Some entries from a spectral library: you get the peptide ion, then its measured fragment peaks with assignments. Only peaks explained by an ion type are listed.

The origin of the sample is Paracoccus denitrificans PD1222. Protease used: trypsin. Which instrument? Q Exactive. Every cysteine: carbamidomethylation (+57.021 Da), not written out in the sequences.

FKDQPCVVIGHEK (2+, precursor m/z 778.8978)
	110.072  8 <imm(H)>
	120.081  10 <imm(F)>
	129.103  100 <y1-H2O>
	244.093  8 <internal-DQ>
	258.145  7 <y2-H2O>
	276.173  28 <b2>
	373.185  4 <b3-H2O>
	391.197  20 <b3>
	413.214  10 <y3>
	456.228  7 <internal-PCVV>
	470.236  29 <y4>
	502.232  8 <b4-NH3>
	519.261  13 <b4>
	583.319  17 <y5>
	641.324  4 <b11²⁺>
	682.389  15 <y6>
	705.358  4 <y12²⁺>
	769.890  9 <parent-H2O²⁺>
	781.455  3 <y7>
	941.490  6 <y8>
	974.475  3 <b8>
	1020.521  4 <y9-H2O>
	1038.540  69 <y9>
	1087.568  7 <b9>
	1149.574  14 <y10-NH3>
	1166.597  3 <y10>
	1281.629  34 <b11>
Match probability: 0.99